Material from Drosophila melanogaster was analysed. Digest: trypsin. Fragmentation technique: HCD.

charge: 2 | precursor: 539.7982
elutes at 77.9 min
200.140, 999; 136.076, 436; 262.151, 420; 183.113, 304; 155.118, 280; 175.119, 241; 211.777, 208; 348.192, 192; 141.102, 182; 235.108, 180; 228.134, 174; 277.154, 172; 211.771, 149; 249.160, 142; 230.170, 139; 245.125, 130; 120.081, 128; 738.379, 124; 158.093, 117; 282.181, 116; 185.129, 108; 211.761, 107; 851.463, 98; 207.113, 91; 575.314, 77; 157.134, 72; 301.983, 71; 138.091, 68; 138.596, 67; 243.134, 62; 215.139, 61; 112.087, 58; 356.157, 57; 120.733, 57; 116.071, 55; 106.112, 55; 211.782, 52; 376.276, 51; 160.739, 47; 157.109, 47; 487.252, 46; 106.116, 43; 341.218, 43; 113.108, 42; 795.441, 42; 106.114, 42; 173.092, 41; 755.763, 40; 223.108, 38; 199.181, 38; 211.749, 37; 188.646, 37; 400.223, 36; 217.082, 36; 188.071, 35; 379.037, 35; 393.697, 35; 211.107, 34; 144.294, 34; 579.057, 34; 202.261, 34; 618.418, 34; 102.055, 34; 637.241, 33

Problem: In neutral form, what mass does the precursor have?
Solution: 1077.582 Da, found by subtracting 1.00728 from the m/z and multiplying the difference by 2.

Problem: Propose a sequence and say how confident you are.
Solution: NLIYALESR, 98%

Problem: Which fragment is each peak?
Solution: imm. E = 102.055; imm. R-NH3 = 112.087; imm. Y = 136.076; y1-H2O = 157.109; int. AL-CO = 157.134; y1-NH3 = 158.093; y1 = 175.119; int. AL = 185.129; a2 = 200.140; int. YA-CO = 207.113; b2-NH3 = 211.107; int. LE-CO = 215.139; int. ES = 217.082; b2 = 228.134; int. YA = 235.108; int. LE = 243.134; y2-NH3 = 245.125; int. IY-CO = 249.160; y2 = 262.151; int. IY = 277.154; b3 = 341.218; int. IYA = 348.192; b4-NH3 = 487.252; b5 = 575.314; y6 = 738.379; y7 = 851.463